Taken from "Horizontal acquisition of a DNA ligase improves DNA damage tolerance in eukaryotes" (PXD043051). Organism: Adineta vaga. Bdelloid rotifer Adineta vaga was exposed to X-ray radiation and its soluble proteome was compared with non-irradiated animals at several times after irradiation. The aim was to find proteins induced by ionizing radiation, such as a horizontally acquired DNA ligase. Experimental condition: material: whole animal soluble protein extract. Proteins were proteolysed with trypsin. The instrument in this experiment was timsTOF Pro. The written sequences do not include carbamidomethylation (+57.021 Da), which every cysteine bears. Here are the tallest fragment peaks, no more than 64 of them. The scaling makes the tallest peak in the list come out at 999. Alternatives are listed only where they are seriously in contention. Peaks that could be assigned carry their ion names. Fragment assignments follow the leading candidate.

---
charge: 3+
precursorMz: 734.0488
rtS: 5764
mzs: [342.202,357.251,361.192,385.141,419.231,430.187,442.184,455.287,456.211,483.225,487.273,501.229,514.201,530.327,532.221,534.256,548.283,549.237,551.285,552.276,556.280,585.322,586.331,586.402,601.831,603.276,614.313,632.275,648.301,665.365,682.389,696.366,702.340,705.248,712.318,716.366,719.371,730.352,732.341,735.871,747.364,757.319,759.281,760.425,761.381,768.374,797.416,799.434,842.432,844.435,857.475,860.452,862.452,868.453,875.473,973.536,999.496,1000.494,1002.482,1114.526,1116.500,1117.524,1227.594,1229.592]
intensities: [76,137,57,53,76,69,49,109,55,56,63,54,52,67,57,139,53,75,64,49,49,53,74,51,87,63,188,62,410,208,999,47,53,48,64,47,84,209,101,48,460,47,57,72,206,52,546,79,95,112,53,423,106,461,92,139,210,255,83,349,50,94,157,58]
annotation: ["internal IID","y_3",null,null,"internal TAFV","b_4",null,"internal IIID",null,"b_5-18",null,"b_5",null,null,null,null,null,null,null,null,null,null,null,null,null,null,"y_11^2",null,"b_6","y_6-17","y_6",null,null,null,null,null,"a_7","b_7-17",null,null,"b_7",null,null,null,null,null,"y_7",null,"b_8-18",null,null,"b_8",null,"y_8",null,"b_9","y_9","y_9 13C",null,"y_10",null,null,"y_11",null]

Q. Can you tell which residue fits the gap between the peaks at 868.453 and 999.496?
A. gap=131.043; residue=methionine (M); residue mass=131.040

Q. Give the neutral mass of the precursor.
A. 2199.125 Da, found by subtracting 1.00728 from the m/z and multiplying the difference by 3.

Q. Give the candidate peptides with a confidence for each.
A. VNDTAFVIIIDMADPNNPIK
Match probability: 99%

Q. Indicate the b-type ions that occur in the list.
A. b4, b5, b6, b7, b8 and b9.

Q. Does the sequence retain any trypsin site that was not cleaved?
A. None.

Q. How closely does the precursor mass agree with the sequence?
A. m/z (calc) = 734.0488; error = 0.0 ppm.